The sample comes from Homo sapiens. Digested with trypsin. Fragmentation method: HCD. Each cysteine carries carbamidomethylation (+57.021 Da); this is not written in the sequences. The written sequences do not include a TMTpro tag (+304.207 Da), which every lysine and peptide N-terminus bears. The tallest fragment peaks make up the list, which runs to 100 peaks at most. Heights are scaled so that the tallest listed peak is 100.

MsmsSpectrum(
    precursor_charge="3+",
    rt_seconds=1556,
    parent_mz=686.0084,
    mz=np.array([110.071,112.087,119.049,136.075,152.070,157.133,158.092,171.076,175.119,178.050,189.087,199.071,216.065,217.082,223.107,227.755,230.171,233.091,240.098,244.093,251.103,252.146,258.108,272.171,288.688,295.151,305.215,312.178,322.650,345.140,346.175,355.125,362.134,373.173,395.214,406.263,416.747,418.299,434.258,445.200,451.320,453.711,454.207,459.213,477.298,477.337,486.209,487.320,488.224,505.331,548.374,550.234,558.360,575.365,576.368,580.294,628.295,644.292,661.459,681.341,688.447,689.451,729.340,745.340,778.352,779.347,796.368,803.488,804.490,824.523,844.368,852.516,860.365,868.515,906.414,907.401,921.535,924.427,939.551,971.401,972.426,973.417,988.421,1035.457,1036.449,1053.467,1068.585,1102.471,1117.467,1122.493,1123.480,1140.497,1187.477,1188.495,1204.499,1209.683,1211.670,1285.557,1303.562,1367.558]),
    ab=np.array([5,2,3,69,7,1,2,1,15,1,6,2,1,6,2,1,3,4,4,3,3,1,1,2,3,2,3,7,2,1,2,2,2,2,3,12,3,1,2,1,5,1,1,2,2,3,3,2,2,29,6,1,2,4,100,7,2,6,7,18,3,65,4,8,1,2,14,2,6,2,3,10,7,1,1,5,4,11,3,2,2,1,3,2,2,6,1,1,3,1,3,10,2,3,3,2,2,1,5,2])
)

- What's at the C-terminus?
  Arginine, written R.

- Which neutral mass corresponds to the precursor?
  Applying (m/z − 1.00728) × 3 yields 2055.003 Da.

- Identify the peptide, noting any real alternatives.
  TVAIYSEQDTGQM(+15.99)HR
Confidence: 99%

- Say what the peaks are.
  m/z 576.368: b(3)
m/z 136.075: immonium Y
m/z 689.451: b(4)
m/z 505.331: b(2)
m/z 681.341: y(6)-CH4SO
m/z 175.119: y(1)
m/z 796.368: y(7)-CH4SO
m/z 406.263: b(1)
m/z 924.427: y(8)-CH4SO
m/z 1140.497: y(10)-CH4SO
m/z 852.516: b(5)
m/z 745.340: y(6)
m/z 860.365: y(7)
m/z 661.459: a(4)
m/z 580.294: y(5)-CH4SO
m/z 312.178: y(2)
m/z 1053.467: y(9)-CH4SO
m/z 217.082: SE internal
m/z 548.374: a(3)
m/z 644.292: y(5)
m/z 189.087: SE-CO internal
m/z 110.071: immonium H
m/z 1303.562: y(11)-CH4SO
m/z 240.098: EQ-H2O internal
m/z 921.535: b(6)-H2O
m/z 233.091: YS-H2O internal
m/z 305.215: cleaved tag
m/z 939.551: b(6)
m/z 988.421: y(8)
m/z 244.093: QD internal
m/z 486.209: y(8)-NH3++
m/z 1204.499: y(10)
m/z 251.103: YS internal
m/z 1117.467: y(9)
m/z 395.214: y(3)-CH4SO
m/z 477.337: a(2)
m/z 971.401: y(8)-NH3
m/z 199.071: SE-H2O internal
m/z 459.213: y(3)
m/z 223.107: YS-CO internal
m/z 487.320: b(2)-H2O
m/z 824.523: a(5)
m/z 295.151: y(2)-NH3
m/z 1367.558: y(11)
m/z 373.173: y(6)++
m/z 112.087: immonium R-NH3
m/z 1187.477: y(10)-NH3
m/z 158.092: y(1)-NH3
m/z 322.650: y(5)++
m/z 558.360: b(3)-H2O
m/z 258.108: EQ internal
m/z 1068.585: b(7)
m/z 550.234: y(9)-H2O++
m/z 345.140: SEQ internal

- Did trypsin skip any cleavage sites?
  None present.

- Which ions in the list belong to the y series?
  y1, y2, y3, y5, y6, y7, y8, y9, y10 and y11.

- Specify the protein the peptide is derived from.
  Pyruvate carboxylase, mitochondrial (PC, P11498), residues 63 to 77.